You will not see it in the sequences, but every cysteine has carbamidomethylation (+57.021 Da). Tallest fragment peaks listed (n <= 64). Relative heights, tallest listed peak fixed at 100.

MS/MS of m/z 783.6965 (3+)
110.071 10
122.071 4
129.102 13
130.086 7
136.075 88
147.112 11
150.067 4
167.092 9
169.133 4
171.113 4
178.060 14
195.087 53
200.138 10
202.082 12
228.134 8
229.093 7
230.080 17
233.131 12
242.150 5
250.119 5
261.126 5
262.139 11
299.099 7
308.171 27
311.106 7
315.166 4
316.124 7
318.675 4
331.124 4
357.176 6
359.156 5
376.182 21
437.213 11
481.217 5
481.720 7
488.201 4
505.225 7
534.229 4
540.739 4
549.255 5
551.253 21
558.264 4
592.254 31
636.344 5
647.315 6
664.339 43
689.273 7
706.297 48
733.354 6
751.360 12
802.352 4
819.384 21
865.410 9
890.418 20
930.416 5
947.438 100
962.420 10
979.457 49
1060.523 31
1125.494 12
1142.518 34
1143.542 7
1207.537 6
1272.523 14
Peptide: GHLQ[Deamidated]NISNNYM[Oxidation]IGAINSENDK
Match probability: 95%
Could also be: GHLQN[Deamidated]ISNNYM[Oxidation]IGAINSENDK (confidence 5%)
These differ only in where the modification sits.
Elemental formula: C97H153N29O37S
Calculated mass: 2348.0703 Da
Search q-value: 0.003
Source protein: Aconitate hydratase, mitochondrial (DASC09_030410, A0AAV5QMB7)
Precursor neutral mass: 2348.068 Da
Order not shown by the fragments: G1-H2, S7-N8
Ions assigned (best match): H immonium = 110.071, y1-H2O = 129.102, y1-NH3 = 130.086, Y immonium = 136.075, y1 = 147.112, a2 = 167.092, internal IG = 171.113, b2 = 195.087, internal NI-CO = 200.138, internal SN = 202.082, internal NI = 228.134, internal NN = 229.093, internal M[Oxidation]I-CO = 233.131, internal IGA = 242.150, internal M[Oxidation]I = 261.126, y2 = 262.139, b3 = 308.171, internal YM[Oxidation] = 311.106, internal NIS = 315.166, internal SNN = 316.124, internal NSE = 331.124, internal LQ[Deamidated]N = 357.176, y3-NH3 = 359.156, y3 = 376.182, b4 = 437.213, b9-NH3 2+ = 481.720, y4-NH3 = 488.201, y4 = 505.225, b5-NH3 = 534.229, b5 = 551.253, y5 = 592.254, a6 = 636.344, b6-NH3 = 647.315, b6 = 664.339, y6-NH3 = 689.273, y6 = 706.297, b7-H2O = 733.354, y7-NH3 = 802.352, y7 = 819.384, b8 = 865.410, y8 = 890.418, y9-NH3 = 930.416, y9 = 947.438, b9 = 979.457, y10 = 1060.523, b10-NH3 = 1125.494, b10 = 1142.518, b11-NH3 = 1272.523

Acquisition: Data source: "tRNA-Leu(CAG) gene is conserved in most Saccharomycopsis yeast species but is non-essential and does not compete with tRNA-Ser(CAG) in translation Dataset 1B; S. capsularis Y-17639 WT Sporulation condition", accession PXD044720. The sample under study is from Saccharomycopsis capsularis. The sample: strain: Y-17639; genotype: wild type; material: cells; medium: YM agar; time: 24 days; condition: sporulation. The protein sample was treated with trypsin for digestion. The measurements were made on Q Exactive. Fragment peaks have been charge-reduced to 1+ wherever their charge could be determined.